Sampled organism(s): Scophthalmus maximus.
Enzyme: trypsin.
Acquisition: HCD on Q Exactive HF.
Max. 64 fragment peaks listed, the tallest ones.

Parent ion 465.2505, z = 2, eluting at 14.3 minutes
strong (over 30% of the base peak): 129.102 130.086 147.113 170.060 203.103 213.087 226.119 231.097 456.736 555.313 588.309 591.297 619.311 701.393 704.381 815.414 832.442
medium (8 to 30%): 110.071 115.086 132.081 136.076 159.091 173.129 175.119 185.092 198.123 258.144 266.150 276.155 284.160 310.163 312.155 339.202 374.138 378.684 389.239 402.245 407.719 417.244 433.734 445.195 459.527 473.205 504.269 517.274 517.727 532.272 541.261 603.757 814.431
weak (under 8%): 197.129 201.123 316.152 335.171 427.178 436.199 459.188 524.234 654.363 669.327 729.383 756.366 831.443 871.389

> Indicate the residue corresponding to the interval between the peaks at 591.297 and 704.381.
A gap of 113.084 fits leucine or isoleucine (L/I), residue mass 113.084.

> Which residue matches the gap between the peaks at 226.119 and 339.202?
The residue mass of leucine or isoleucine (L/I) is 113.084, which matches the gap of 113.083.

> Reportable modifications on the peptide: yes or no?
No modification to report.

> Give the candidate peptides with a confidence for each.
PQISDLEK, probability 0.99

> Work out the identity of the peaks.
y1-H2O+ = 129.10 | y1-NH3+ = 130.09 | y1+ = 147.11 | a2+ = 198.12 | b2+ = 226.12 | y2-H2O+ = 258.14 | y2+ = 276.16 | internal-ISD = 316.15 | b3+ = 339.20 | y3+ = 389.24 | y7-H2O++ = 407.72 | internal-SDLE = 445.20 | p-NH3++ = 456.74 | y4+ = 504.27 | b5-NH3+ = 524.23 | b5+ = 541.26 | y5+ = 591.30 | y6+ = 704.38 | y7-H2O+ = 814.43 | y7-NH3+ = 815.41 | y7+ = 832.44
Looks chimeric with: WGDYDSHDIER (3+, m/z 464.87): y1+ = 175.12 | y3+ = 417.24 | y4+ = 532.27 | y5+ = 669.33 | y6+ = 756.37 | y7+ = 871.39